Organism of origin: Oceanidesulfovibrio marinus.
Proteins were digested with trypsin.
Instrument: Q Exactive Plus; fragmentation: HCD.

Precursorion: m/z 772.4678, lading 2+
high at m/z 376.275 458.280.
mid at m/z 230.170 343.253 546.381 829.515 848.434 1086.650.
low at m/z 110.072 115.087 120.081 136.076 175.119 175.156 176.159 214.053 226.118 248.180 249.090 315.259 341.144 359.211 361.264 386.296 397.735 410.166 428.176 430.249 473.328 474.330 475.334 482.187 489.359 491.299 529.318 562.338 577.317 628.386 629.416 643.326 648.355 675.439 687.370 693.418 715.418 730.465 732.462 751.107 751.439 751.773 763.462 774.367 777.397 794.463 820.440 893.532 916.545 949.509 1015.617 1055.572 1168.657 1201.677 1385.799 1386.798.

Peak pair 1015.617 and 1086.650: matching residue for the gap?
The peaks are 71.033 apart, matching alanine (A) with residue mass 71.037.

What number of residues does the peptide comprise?
10 residues in total.

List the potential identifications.
[TMT6plex]-IN[Deamidated]AVSPGWIK[TMT6plex]
Probability: 99%

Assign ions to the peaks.
376.275 -> y1 +K[TMT6plex], 489.359 -> y2 +I, 675.439 -> y3 +W, 732.462 -> y4 +G, 829.515 -> y5 +P, 916.545 -> y6 +S, 1015.617 -> y7 +V, 1086.650 -> y8 +A, 1201.677 -> y9 +N[Deamidated], 343.253 -> b1 +[TMT6plex]-I, 458.280 -> b2 +N[Deamidated], 529.318 -> b3 +A, 628.386 -> b4 +V, 715.418 -> b5 +S, 1055.572 -> b8 +PGW, 1168.657 -> b9 +I, 794.463 -> b6-H2O, 315.259 -> a1, 763.462 -> parent-H2O 2+, 230.170 -> intact tag

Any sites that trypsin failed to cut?
Zero.

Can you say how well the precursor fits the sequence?
The error is +2.3 ppm, given a calculated m/z of 772.4661.

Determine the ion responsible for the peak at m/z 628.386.
Peak at m/z 628.386, assigned b4: the first 4 residues (INAV), charge 1+.

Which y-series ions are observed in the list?
y1, y2, y3, y4, y5, y6, y7, y8 and y9.